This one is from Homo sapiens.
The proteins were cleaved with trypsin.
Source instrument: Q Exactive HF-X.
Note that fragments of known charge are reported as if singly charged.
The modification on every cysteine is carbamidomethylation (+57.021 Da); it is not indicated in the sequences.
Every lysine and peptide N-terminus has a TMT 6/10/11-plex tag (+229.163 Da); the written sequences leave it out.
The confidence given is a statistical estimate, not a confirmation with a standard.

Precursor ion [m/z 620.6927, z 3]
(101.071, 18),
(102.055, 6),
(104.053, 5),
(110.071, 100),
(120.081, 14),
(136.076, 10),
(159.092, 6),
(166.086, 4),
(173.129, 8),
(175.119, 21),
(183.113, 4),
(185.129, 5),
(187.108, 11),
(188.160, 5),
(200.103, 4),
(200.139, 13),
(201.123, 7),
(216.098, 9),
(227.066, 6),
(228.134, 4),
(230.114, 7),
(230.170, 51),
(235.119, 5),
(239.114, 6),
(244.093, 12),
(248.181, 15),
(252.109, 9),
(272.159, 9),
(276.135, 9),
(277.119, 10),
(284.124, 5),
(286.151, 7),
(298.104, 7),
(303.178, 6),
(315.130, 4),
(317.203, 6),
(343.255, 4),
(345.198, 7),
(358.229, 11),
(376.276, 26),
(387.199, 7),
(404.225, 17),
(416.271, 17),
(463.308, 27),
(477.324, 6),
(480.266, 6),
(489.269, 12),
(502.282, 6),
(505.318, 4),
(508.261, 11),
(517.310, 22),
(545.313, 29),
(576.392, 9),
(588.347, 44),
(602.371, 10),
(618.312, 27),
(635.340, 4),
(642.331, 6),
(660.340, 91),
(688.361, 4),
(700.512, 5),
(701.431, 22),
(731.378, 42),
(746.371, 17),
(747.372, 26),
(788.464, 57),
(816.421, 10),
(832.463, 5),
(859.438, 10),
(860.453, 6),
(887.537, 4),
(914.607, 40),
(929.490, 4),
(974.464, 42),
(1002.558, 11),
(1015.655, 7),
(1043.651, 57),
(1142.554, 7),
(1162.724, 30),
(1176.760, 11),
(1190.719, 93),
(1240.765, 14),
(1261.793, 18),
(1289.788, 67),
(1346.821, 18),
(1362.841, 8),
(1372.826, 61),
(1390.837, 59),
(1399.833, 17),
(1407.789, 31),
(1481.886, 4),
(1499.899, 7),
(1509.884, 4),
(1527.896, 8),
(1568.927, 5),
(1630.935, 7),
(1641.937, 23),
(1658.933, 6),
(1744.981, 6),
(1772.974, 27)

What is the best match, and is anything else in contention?
IKVDEFVTHNLS
How sure: firm, 99%

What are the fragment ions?
E immonium: 102.06
H immonium: 110.07
F immonium: 120.08
y2-H2O+: 201.12
tag ion: 230.17
b1+: 343.26
b2+: 700.51
b4+: 914.61
a5+: 1015.66
b5+: 1043.65
y10-H2O+: 1142.55
a6+: 1162.72
b6+: 1190.72
a7+: 1261.79
b7+: 1289.79
a8+: 1362.84
b8-H2O+: 1372.83
b8+: 1390.84
a9+: 1499.90
b9-H2O+: 1509.88
b9+: 1527.90
b10+: 1641.94

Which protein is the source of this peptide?
Alcohol dehydrogenase class-3 (ADH5, P11766), residues 340 to 351.

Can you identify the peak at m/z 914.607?
m/z 914.607 is labelled b4+, which refers to the first 4 residues (IKVD), charge 1+.

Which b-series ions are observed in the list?
b1, b2, b4, b5, b6, b7, b8, b9 and b10.

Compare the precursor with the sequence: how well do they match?
Computed m/z 620.6926, giving +0.2 ppm error.